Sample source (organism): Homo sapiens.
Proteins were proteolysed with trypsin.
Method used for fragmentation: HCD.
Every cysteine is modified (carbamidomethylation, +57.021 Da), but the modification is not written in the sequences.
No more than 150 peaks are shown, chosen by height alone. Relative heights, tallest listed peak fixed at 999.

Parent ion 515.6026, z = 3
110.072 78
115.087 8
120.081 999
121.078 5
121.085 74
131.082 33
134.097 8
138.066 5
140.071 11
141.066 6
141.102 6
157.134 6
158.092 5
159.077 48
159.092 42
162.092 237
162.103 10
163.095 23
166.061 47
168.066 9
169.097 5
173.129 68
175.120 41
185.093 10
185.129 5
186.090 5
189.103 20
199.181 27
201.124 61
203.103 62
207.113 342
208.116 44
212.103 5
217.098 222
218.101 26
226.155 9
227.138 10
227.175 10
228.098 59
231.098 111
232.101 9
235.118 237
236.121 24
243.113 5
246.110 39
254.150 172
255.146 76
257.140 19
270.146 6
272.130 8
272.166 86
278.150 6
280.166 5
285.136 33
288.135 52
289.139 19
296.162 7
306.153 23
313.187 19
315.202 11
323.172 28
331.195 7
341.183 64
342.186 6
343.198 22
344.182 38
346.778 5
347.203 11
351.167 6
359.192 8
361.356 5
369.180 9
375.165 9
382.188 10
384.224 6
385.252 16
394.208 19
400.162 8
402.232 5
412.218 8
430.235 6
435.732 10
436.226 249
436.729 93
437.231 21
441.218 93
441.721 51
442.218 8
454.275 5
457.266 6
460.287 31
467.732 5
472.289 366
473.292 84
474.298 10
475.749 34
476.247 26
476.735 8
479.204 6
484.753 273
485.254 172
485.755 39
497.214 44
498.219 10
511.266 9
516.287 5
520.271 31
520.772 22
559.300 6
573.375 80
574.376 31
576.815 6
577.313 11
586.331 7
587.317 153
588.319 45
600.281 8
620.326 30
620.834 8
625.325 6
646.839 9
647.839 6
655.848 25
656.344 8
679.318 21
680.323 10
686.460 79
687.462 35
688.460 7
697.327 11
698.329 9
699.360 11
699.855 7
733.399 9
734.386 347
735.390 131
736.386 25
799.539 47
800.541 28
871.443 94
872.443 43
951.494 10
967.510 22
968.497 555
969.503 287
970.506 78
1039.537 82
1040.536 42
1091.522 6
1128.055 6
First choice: FSASLAPHFN(+0.98)SLPR 99%
Mods: deamidation on N10
Monoisotopic mass: 1543.7783 Da
Intensity explained: 76%
Protein's organism: Homo sapiens
Precursor neutral mass: 1543.786 Da
Peaks accounted for: immonium H (110.07), immonium F (120.08), immonium F 13C (121.09), internal SA-CO (131.08), internal SA-H2O (141.07), internal AP-CO (141.10), internal LA-CO (157.13), y1-NH3 (158.09), internal SA (159.08), internal AP (169.10), internal SL-CO (173.13), y1 (175.12), internal LA (185.13), internal SL (201.12), a2 (207.11), a2 13C (208.12), b2-H2O (217.10), b2-H2O 13C (218.10), internal SAS-H2O (228.10), internal PH (235.12), internal PH 13C (236.12), internal SAS (246.11), y2-NH3 (255.15), internal HF-CO (257.14), a3 (278.15), internal HF (285.14), b3-H2O (288.14), b3-H2O 13C (289.14), internal ASLA (343.20), internal SASL (359.19), b4-H2O (375.17), internal PHF (382.19), internal HFN(+0.98) (400.16), y7(2+) (436.23), y7(2+) 13C (436.73), y7(2+) 13C2 (437.23), y4-H2O (454.28), y4 (472.29), y4 13C (473.29), y4 13C2 (474.30), y8-H2O(2+) (475.75), y8-H2O(2+) 13C (476.25), y8(2+) (484.75), y8(2+) 13C (485.25), y8(2+) 13C2 (485.76), internal PHFN(+0.98) (497.21), internal PHFN(+0.98) 13C (498.22), y9-H2O(2+) (511.27), y9(2+) (520.27), y9(2+) 13C (520.77), y10(2+) (576.82), y5 (587.32), y5 13C (588.32), y11(2+) (620.33), y11(2+) 13C (620.83), y12-H2O(2+) (646.84), y12(2+) (655.85), y12(2+) 13C (656.34), y13(2+) (699.36), y13(2+) 13C (699.86), y6 (734.39), y6 13C (735.39), y7 (871.44), y7 13C (872.44), y8 (968.50), y8 13C (969.50), y8 13C2 (970.51), y9 (1039.54), y9 13C (1040.54)